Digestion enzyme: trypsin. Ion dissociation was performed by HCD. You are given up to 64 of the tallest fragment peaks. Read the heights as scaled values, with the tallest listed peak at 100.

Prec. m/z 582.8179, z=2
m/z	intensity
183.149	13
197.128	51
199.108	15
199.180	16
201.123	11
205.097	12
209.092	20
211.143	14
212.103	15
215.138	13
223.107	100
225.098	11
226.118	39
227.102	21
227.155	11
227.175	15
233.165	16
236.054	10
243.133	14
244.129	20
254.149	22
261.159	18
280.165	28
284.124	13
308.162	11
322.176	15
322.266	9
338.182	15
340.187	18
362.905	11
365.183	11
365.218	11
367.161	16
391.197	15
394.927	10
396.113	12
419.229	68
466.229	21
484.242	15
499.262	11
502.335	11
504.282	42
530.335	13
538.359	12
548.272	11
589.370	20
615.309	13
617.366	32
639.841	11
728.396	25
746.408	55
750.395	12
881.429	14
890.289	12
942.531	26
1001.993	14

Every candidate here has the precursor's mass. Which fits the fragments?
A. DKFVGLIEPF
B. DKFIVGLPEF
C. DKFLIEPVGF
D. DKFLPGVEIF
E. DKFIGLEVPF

C

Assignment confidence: 99%
Peak annotations: [(223.107, "y2"), (419.229, "y4"), (746.408, "b6"), (197.128, "internal PV"), (504.282, "b4"), (226.118, "b2-H2O"), (617.366, "b5"), (942.531, "b8"), (728.396, "b6-H2O"), (254.149, "internal PVG"), (227.102, "b2-NH3"), (589.370, "a5"), (244.129, "b2"), (261.159, "internal FL"), (340.187, "internal IEP"), (199.180, "internal LI-CO"), (233.165, "internal FL-CO"), (322.176, "y3"), (391.197, "b3"), (227.175, "internal LI"), (243.133, "internal IE"), (215.138, "internal IE-CO"), (205.097, "y2-H2O"), (548.272, "y5"), (502.335, "internal KFLI")]